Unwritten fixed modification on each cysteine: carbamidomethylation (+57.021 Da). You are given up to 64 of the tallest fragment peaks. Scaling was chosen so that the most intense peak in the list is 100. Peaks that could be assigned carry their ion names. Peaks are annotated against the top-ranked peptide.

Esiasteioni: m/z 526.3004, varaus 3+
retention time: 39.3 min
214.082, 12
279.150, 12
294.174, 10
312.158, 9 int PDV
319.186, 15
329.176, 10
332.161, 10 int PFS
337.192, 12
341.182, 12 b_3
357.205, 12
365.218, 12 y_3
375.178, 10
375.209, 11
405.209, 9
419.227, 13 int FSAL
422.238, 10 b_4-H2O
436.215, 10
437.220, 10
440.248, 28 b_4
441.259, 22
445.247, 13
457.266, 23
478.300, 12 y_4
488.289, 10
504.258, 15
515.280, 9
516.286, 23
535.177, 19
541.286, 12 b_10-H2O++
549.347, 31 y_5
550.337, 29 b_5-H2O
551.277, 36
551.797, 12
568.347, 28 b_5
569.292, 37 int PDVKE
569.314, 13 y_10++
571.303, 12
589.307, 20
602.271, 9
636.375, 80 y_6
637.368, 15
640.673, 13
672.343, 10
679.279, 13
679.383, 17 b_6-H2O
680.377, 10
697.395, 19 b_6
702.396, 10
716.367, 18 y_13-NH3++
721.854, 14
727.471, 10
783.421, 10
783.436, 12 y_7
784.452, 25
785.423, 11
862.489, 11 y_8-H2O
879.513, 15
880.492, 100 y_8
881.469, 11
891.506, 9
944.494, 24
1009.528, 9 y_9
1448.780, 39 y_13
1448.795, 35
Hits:
1. KPDVKEPFSALAFK [0.99]
Mods: none | Intensity explained: 49% | Cleavages seen: 10 of 13 | Protein's organism: Chryseobacterium nematophagum | Residues whose order the peaks leave open: P2-D3, A12-K14

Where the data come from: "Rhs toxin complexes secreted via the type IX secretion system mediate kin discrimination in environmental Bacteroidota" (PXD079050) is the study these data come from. The sample is from Chryseobacterium nematophagum. Experimental condition: material: culture supernatant (secreted proteins); time: overnight culture; extract: TCA precipitation. Proteins were digested with trypsin. Spectra from timsTOF HT.